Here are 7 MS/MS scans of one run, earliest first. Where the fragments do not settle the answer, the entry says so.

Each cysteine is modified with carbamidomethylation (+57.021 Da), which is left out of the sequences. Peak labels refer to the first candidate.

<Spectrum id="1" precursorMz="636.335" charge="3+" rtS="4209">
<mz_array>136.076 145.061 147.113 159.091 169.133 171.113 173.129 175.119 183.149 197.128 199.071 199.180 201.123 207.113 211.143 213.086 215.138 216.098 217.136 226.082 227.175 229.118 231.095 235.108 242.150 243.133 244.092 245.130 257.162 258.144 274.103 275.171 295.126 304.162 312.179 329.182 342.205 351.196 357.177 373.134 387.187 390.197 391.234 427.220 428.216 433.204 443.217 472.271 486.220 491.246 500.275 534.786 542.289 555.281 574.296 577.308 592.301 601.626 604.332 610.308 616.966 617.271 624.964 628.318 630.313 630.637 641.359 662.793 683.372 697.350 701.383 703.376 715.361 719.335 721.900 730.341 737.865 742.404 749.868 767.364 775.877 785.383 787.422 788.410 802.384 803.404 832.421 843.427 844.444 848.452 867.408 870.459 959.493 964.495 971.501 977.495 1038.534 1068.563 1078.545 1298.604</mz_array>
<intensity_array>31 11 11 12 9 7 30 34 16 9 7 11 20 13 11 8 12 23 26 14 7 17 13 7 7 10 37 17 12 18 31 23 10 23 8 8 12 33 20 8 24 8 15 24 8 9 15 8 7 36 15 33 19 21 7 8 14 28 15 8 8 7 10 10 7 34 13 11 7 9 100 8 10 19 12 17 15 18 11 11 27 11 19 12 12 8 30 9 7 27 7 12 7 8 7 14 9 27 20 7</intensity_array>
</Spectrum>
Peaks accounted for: 147.113 y1 | 275.171 y2 | 390.197 y3 | 491.246 y4 | 604.332 y5 | 701.383 y6 | 351.196 y6^2 | 848.452 y7 | 977.495 y8 | 1078.545 y9 | 145.061 b2 | 274.103 b3 | 387.187 b4 | 500.275 b5 | 715.361 b7 | 257.162 y2-H2O | 258.144 y2-NH3 | 683.372 y6-H2O | 959.493 y8-H2O | 697.350 b7-H2O | 329.182 internal LQS | 427.220 internal PITD | 555.281 internal PITDQ
ID: SGELLQSITEFPITDQK with an M+1 precursor - firm
Modified residues: none; Source protein: Sarcosine dehydrogenase (PSYICH_LOCUS4877, A0A9P0GBV2); Order taken from the database: S1-G2, Q6-S7

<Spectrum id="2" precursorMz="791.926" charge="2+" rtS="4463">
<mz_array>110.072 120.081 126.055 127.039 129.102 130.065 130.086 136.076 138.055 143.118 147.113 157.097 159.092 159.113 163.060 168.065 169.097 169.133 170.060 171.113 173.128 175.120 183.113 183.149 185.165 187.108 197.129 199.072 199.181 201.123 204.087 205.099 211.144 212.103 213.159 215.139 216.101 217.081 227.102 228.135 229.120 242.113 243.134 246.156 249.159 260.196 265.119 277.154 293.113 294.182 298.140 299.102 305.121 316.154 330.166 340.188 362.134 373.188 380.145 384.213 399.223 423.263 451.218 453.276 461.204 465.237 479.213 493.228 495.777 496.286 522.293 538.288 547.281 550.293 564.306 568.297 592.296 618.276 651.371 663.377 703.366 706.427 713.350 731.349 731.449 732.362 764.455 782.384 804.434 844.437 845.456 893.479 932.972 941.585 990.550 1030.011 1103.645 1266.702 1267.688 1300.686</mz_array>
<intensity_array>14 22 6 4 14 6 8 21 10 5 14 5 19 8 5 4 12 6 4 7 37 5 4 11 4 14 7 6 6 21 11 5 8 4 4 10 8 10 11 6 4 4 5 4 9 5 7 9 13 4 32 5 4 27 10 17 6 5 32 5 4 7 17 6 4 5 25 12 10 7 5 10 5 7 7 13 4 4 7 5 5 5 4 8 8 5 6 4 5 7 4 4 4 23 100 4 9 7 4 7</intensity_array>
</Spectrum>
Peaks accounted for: 147.113 y1 | 260.196 y2 | 423.263 y3 | 538.288 y4 | 651.371 y5 | 764.455 y6 | 990.550 y8 | 495.777 y8^2 | 1103.645 y9 | 1266.702 y10 | 187.108 b2 | 316.154 b3 | 479.213 b4 | 592.296 b5 | 129.102 y1-H2O | 130.086 y1-NH3 | 169.097 b2-H2O | 298.140 b3-H2O | 461.204 b4-H2O | 159.113 a2 | 451.218 a4 | 564.306 a5 | 340.188 internal IPE | 362.134 internal SEY-H2O | 380.145 internal SEY | 493.228 internal SEYI | 568.297 internal PEIID | 136.076 immonium Y
ID: VSEYIPEIIDYIK with an M+1 precursor - firm
Modified residues: none; Source protein: Cysteine--tRNA ligase, cytoplasmic (PSYICH_LOCUS14905, A0A9P0D4Q2); Order taken from the database: V1-S2, P6-E7

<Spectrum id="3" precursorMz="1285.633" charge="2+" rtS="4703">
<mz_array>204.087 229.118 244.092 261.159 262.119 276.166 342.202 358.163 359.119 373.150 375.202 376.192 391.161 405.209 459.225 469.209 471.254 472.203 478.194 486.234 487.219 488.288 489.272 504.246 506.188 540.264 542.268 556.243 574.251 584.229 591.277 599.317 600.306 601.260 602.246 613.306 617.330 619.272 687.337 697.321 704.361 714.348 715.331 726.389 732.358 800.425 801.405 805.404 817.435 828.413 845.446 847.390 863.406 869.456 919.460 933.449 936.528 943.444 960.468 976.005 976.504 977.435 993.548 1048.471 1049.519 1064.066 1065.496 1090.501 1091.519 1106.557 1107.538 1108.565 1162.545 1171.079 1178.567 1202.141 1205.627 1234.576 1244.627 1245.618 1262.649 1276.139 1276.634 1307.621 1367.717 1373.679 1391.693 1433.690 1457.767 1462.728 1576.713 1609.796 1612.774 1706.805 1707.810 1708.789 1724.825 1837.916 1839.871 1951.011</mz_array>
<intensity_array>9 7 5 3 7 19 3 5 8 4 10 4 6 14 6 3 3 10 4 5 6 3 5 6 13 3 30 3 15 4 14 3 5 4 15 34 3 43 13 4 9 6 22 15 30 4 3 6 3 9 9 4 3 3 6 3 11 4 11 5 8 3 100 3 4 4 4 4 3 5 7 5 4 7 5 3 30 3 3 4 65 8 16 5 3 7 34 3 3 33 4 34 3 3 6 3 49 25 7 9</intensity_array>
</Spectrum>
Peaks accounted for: 276.166 y2 | 405.209 y3 | 542.268 y4 | 613.306 y5 | 726.389 y6 | 936.528 y8 | 993.548 y9 | 1108.565 y10 | 1205.627 y11 | 1262.649 y12 | 1391.693 y13 | 1462.728 y14 | 1609.796 y15 | 805.404 y15^2 | 1724.825 y16 | 1837.916 y17 | 919.460 y17^2 | 1951.011 y18 | 976.005 y18^2 | 1106.557 y20^2 | 1171.079 y21^2 | 229.118 b2 | 358.163 b3 | 472.203 b4 | 619.272 b5 | 732.358 b6 | 845.446 b7 | 960.468 b8 | 1107.538 b9 | 1178.567 b10 | 1307.621 b11 | 1576.713 b14 | 1244.627 y12-H2O | 1245.618 y12-NH3 | 1373.679 y13-H2O | 687.337 y13-H2O^2 | 1706.805 y16-H2O | 1707.810 y16-NH3 | 601.260 b5-H2O | 602.246 b5-NH3 | 714.348 b6-H2O | 715.331 b6-NH3 | 828.413 b7-NH3 | 943.444 b8-NH3 | 1090.501 b9-NH3 | 591.277 a5 | 704.361 a6 | 1276.139 precursor-H2O^2 | 1276.634 precursor-NH3^2 | 244.092 internal EN | 261.159 internal FL | 262.119 internal NF | 342.202 internal LID | 359.119 internal DEN | 373.150 internal ENF-H2O | 375.202 internal NFL | 391.161 internal ENF | 488.288 internal NFLI | 489.272 internal FLID | 504.246 internal ENFL | 506.188 internal DENF | 976.504 y18^2 iso1
ID: LDENFLIDFAEGPDGPLLAHETR with an M+1 precursor - firm
Modified residues: none; Source protein: Methanethiol oxidase (PSYICH_LOCUS6523, A0A9P0CSW1); Order taken from the database: L1-D2, P16-L17, T22-R23

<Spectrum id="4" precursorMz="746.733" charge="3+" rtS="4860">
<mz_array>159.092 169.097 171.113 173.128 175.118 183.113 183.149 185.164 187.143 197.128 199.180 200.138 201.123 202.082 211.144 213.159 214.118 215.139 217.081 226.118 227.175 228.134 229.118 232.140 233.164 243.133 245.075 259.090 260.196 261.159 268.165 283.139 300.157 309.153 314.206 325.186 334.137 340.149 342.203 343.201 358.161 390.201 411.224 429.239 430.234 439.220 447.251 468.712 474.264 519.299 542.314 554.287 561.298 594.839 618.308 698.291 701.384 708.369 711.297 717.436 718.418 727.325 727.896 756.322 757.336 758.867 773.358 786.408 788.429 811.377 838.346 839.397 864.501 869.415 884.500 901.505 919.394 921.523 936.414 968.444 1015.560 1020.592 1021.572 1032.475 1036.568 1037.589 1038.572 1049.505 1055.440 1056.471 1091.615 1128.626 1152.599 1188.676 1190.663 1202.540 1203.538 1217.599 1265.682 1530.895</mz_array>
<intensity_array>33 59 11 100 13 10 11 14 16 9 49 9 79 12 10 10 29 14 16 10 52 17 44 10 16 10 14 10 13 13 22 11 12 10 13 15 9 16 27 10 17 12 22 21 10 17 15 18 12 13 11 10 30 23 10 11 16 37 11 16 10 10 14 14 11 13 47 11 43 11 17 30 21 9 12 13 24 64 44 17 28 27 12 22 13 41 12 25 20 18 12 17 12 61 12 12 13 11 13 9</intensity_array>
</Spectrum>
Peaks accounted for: 260.196 y2 | 187.143 y3^2 | 717.436 y6 | 864.501 y7 | 921.523 y8 | 1020.592 y9 | 1091.615 y10 | 1188.676 y11 | 594.839 y11^2 | 773.358 b7 | 936.414 b8 | 1049.505 b9 | 1217.599 b11 | 756.322 b7-NH3 | 919.394 b8-NH3 | 1032.475 b9-NH3 | 228.134 internal AVG | 268.165 internal PAV | 325.186 internal PLN | 159.092 immonium W
ID: YPLNNGNYLPAVGFGTWLIK with an M+1 precursor - firm
Modified residues: none; Source protein: NADP-dependent oxidoreductase domain-containing protein (PSYICH_LOCUS8963, A0A9P0GAC3); Order taken from the database: Y1-N7, G15-W17, I19-K20

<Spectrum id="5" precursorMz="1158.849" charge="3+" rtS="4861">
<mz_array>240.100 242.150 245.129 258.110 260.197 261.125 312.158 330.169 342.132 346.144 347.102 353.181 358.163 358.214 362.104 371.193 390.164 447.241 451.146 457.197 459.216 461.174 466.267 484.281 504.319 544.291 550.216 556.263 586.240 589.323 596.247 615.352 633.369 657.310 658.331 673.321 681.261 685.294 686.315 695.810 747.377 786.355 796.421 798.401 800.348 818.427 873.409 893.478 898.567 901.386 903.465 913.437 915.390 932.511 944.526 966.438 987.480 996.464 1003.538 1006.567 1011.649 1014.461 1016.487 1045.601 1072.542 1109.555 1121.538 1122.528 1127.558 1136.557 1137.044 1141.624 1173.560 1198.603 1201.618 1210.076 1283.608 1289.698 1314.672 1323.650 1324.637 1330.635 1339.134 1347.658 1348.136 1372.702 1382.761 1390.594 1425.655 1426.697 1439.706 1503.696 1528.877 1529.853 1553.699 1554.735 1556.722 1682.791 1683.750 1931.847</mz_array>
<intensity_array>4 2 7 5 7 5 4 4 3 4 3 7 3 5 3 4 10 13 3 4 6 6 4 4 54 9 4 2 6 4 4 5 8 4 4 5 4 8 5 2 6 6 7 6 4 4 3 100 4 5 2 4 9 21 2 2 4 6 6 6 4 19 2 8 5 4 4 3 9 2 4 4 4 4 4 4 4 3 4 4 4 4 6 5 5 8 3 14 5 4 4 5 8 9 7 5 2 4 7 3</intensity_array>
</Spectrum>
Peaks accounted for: 447.241 y3 | 544.291 y4 | 658.331 y5 | 873.409 y7 | 987.480 y8 | 1173.560 y9 | 1390.594 y11 | 695.810 y11^2 | 1503.696 y12 | 1931.847 y16 | 966.438 y16^2 | 1136.557 y19^2 | 1210.076 y20^2 | 1283.608 y21^2 | 1348.136 y22^2 | 346.144 b3 | 461.174 b4 | 681.261 b6 | 1556.722 y13-H2O | 1014.461 y17-NH3^2 | 1127.558 y19-H2O^2 | 1339.134 y22-H2O^2
ID: VMDDYGVQ[+0.9840]FFNLIDQNAIGCWNSQNPYHK - fair / VMDDYGVQFFNLIDQNAIGCWNSQNPYHK with an M+1 precursor - speculative
A deamidated peptide is hard to tell from a heavier isotope of the unmodified one.
Source protein: Protein yellow (PSYICH_LOCUS8582, A0A9P0GG44)

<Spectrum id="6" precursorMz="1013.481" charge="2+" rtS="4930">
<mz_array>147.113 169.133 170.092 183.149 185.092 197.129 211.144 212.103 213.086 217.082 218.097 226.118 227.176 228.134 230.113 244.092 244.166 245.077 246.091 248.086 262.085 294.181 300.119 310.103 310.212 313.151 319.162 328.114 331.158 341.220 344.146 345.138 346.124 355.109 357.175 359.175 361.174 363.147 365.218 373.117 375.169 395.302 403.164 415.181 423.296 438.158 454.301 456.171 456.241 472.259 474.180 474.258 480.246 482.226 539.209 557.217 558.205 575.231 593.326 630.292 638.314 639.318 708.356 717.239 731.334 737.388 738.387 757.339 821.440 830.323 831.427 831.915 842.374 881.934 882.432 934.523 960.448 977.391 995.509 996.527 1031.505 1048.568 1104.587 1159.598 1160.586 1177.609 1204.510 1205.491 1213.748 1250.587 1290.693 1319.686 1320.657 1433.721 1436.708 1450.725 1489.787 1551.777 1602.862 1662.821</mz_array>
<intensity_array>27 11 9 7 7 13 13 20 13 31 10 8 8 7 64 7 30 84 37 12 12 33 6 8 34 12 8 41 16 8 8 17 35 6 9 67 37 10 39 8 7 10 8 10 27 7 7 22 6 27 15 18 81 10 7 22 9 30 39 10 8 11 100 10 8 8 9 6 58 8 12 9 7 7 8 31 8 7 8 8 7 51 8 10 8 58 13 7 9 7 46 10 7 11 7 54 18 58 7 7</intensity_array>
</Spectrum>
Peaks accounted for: 147.113 y1 | 294.181 y2 | 365.218 y3 | 480.246 y4 | 593.326 y5 | 708.356 y6 | 821.440 y7 | 934.523 y8 | 1048.568 y9 | 1177.609 y10 | 1290.693 y11 | 1450.725 y12 | 1551.777 y13 | 245.077 b2 | 346.124 b3 | 474.180 b4 | 575.231 b5 | 977.391 b8 | 1204.510 b10 | 1159.598 y10-H2O | 1160.586 y10-NH3 | 881.934 y15-H2O^2 | 882.432 y15-NH3^2 | 328.114 b3-H2O | 456.171 b4-H2O | 557.217 b5-H2O | 558.205 b5-NH3 | 217.082 a2 | 212.103 internal TQ-H2O | 227.176 internal LI | 228.134 internal NL | 230.113 internal TQ | 244.092 internal EN | 262.085 internal TC | 313.151 internal TQT-H2O | 331.158 internal TQT | 341.220 internal NLI | 344.146 internal DID | 357.175 internal LEN | 375.169 internal TCL | 403.164 internal CLE | 415.181 internal DIDA
ID: DETQTCLENLIDIDAFK with an M+1 precursor - firm
Modified residues: only the fixed ones; Source protein: Uncharacterized protein (PSYICH_LOCUS5165, A0A9P0CR19); Order taken from the database: D1-E2

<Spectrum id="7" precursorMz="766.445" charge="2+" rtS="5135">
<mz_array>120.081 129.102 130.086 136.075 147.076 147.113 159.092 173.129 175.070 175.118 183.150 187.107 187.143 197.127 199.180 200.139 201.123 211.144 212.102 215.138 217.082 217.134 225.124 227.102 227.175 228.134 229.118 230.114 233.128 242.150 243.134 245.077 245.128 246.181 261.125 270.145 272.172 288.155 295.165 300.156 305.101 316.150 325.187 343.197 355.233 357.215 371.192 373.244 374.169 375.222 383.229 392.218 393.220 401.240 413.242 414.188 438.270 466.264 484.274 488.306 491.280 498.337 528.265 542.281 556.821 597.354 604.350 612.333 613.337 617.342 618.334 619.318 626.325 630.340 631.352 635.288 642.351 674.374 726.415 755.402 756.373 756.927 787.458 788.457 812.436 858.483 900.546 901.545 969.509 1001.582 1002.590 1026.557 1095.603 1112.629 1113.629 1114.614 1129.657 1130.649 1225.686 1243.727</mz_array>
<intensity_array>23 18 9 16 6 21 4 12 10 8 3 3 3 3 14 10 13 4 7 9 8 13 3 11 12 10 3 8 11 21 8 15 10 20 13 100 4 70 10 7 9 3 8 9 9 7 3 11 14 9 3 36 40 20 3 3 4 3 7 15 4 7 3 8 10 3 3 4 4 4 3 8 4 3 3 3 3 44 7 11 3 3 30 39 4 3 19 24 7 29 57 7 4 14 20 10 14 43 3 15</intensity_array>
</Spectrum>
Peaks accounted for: 147.113 y1 | 246.181 y2 | 375.222 y3 | 488.306 y4 | 617.342 y5 | 674.374 y6 | 787.458 y7 | 900.546 y8 | 1001.582 y9 | 1129.657 y10 | 175.070 b2 | 288.155 b3 | 401.240 b4 | 630.340 b6 | 129.102 y1-H2O | 130.086 y1-NH3 | 357.215 y3-H2O | 1112.629 y10-NH3 | 556.821 y10-NH3^2 | 1225.686 y11-NH3 | 270.145 b3-H2O | 383.229 b4-H2O | 612.333 b6-H2O | 726.415 b7-NH3 | 147.076 a2 | 373.244 a4 | 756.927 precursor-NH3^2 | 300.156 internal LGE | 325.187 internal LQT-H2O | 343.197 internal LQT | 355.233 internal LLQ | 413.242 internal ILGE | 613.337 b6-H2O iso1 | 788.457 y7 iso1 | 901.545 y8 iso1 | 1002.590 y9 iso1 | 1113.629 y10-NH3 iso1
ID: SSLLQTILGELEVK with an M+2 precursor - firm
Modified residues: none; Source protein: Uncharacterized protein (PSYICH_LOCUS5881, A0A9P0CSC0); Order taken from the database: none

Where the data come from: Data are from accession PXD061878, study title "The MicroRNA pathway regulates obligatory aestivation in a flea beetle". organism=Psylliodes chrysocephalus. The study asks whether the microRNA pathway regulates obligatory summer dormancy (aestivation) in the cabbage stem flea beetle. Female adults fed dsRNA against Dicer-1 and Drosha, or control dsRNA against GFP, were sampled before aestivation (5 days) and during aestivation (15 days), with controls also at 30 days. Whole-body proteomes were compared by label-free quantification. Enzymatic digestion was performed using trypsin. Note that the data were acquired on Q Exactive with HCD fragmentation.